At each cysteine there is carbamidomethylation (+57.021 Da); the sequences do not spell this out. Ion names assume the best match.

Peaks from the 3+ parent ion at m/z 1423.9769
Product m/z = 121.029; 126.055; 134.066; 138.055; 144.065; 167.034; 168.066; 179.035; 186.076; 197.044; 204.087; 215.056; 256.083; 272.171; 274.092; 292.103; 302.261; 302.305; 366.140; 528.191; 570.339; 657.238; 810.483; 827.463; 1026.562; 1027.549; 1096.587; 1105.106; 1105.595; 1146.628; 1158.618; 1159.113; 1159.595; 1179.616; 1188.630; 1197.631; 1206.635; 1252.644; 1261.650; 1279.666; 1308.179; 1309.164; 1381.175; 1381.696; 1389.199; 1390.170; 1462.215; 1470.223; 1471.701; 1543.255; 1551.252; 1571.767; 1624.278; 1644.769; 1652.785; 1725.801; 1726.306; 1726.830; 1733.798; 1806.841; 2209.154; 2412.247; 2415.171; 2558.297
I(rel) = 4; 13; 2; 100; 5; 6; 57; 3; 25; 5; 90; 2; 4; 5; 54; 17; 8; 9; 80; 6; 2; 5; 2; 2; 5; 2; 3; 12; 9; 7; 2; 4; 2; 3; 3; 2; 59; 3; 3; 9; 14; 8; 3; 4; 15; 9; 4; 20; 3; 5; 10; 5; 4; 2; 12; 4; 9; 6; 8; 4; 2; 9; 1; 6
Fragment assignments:
ion	m/z
y2 +PR	272.171
y5 +ANI	570.339
y8 +GSL	827.463
b8	810.483
b10 +TD	1026.562
y13-18	1381.696
oxonium HexNAc fragment	138.055
oxonium HexNAc fragment	144.065
oxonium HexNAc-2H2O	168.066
oxonium HexNAc-H2O	186.076
oxonium HexNAc	204.087
oxonium NeuAc-H2O	274.092
oxonium NeuAc	292.103
oxonium HexHexNAc	366.140
oxonium Hex2HexNAc	528.191
oxonium HexHexNAcNeuAc	657.238
Y0^2	1105.106
Y1^2	1206.635
Y1+Fuc^2	1279.666
Y2^2	1308.179
Y3^2	1389.199
Y4^2	1470.223
Y5^2	1551.252
Y0	2209.154
Y1	2412.247
Y1+Fuc	2558.297
Sequence: LGLGNNKITDIEN[+2059.7349]GSLANIPR picked at isotope +1 - 90%
Modified residues: an N-glycan of composition HexNAc4Hex5Fuc1NeuAc1 on N13; Molecular formula: C173H290N34O89; Calculated mass: 4267.9212 Da; Share of listed intensity explained: 77%; Species: Homo sapiens; Neutral mass: 4268.909 Da (M+1 peak); Stretches of unproven order: L1-I8, T9-D10, I11-N13, G14-L16, A17-I19, P20-R21

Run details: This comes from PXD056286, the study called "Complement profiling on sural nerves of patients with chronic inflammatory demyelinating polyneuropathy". Sampled organism(s): Homo sapiens. The peptides come from proteins digested with trypsin. Instrument: Q Exactive HF, HCD.